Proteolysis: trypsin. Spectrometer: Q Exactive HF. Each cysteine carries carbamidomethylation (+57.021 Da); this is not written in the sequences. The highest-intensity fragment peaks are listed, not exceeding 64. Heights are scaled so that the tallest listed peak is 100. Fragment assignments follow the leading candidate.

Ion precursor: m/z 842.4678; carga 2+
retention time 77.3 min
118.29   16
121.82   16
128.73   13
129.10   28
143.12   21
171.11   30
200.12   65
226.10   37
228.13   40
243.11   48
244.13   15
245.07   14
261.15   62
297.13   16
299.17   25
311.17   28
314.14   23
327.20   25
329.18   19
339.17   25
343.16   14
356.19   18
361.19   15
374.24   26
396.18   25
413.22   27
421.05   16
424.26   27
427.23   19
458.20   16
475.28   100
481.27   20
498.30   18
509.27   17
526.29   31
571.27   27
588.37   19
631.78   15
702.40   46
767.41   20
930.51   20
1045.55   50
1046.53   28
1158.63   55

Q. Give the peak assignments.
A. 129.10 = y1-H2O, 143.12 = a2, 171.11 = b2, 228.13 = internal NL, 243.11 = internal QN, 244.13 = y2-NH3, 261.15 = y2, 299.17 = b3, 311.17 = internal NIT-H2O, 314.14 = internal AQN, 327.20 = internal VNI, 329.18 = internal NIT, 343.16 = internal EVN, 356.19 = internal QNL, 374.24 = y3, 396.18 = b4-NH3, 413.22 = b4, 427.23 = internal AQNL, 475.28 = y4, 498.30 = a5, 509.27 = b5-NH3, 526.29 = b5, 588.37 = y5, 930.51 = y8, 1045.55 = y9, 1158.63 = y10

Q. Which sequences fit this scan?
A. VAQNLLDEVNITLNK
Probability: 99%

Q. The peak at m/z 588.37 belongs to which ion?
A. m/z 588.37 is due to y5, that is, the last 5 residues (ITLNK), charge 1+.